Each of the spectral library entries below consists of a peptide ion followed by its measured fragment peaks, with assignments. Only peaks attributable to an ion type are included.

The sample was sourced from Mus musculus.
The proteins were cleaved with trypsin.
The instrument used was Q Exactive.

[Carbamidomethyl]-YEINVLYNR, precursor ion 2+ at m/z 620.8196
136.076 [9] [Y immonium] 158.093 [1] [y1-NH3] 175.119 [9] [y1] 186.124 [1] [internal NV-CO] 193.097 [100] [a1]
214.118 [1] [internal NV] 228.134 [5] [internal IN] 272.136 [5] [y2-NH3] 277.154 [1] [internal LY] 289.162 [4] [y2]
322.140 [41] [a2] 327.202 [7] [internal INV] 332.123 [2] [b2-H2O] 350.135 [31] [b2] 357.176 [1] [internal EIN]
435.198 [4] [y3-NH3] 452.225 [12] [y3] 463.218 [5] [b3] 490.267 [1] [internal NVLY] 548.281 [4] [y4-NH3]
565.309 [24] [y4] 577.262 [5] [b4] 664.378 [17] [y5] 676.330 [3] [b5] 761.393 [6] [y6-NH3]
778.420 [52] [y6] 874.476 [4] [y7-NH3] 891.504 [73] [y7] 1002.537 [6] [y8-H2O] 1003.527 [5] [y8-NH3]
1020.547 [24] [y8]
Assignment confidence: strong, 85%